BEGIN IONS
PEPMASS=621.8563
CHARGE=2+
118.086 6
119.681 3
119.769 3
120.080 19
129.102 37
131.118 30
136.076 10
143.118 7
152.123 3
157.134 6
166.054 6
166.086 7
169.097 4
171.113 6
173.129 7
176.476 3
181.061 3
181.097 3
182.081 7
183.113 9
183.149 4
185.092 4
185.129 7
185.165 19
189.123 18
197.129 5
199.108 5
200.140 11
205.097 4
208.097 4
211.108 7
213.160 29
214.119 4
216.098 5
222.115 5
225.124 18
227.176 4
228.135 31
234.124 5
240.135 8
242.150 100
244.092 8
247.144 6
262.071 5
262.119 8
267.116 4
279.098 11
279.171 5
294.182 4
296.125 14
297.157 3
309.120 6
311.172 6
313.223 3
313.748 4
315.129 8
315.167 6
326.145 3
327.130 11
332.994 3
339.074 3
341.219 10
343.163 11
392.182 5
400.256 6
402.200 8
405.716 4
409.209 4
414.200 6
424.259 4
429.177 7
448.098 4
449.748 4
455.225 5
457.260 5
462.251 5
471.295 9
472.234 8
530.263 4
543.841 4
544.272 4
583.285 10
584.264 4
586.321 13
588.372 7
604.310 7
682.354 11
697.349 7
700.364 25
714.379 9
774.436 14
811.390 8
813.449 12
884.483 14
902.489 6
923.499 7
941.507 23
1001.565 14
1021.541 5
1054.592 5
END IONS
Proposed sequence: LQVQDASKAIAV (confidence 99%)
PTMs: none
Elemental formula: C54H95N15O18
Calculated mass: 1241.6980 Da
Mass error: +0.1 ppm
Share of listed intensity explained: 32%
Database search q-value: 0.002
Observed mass: 1241.698 Da
Order not shown by the fragments: L1-Q2, D5-A6, S7-A9
Ions assigned:
  118.086 y1+
  171.113 y2-H2O+
  189.123 y2+
  225.124 b2-NH3+
  242.150 b2+
  313.223 a3+
  315.129 QDA internal
  341.219 b3+
  343.163 VQD internal
  400.256 SKAI internal
  402.200 DASK internal
  414.200 VQDA internal
  462.251 b9-H2O++
  588.372 y6+
  774.436 y8+
  884.483 y9-H2O+
  902.489 y9+
  923.499 b9-H2O+
  941.507 b9+
  1001.565 y10+
  1054.592 b10+

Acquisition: Sample species: Caenorhabditis elegans. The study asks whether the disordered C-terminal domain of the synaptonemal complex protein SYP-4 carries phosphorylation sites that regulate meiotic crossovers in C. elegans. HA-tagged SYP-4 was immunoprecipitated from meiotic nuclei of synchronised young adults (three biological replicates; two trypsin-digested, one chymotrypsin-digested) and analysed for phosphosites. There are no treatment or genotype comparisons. Sample details: strain: syp-4::ha(ie29); gfp::cosa-1(meIs8); genotype: HA-tagged SYP-4, GFP-tagged COSA-1; material: meiotic nuclei from germline; time: young adult (48 hours after L1); medium: peptone-enriched nematode growth medium with E. coli OP50; treatment: bait: anti-HA antibody (SYP-4::HA); extract: anti-HA immunoprecipitation, in-gel digestion. Protein cleavage by chymotrypsin.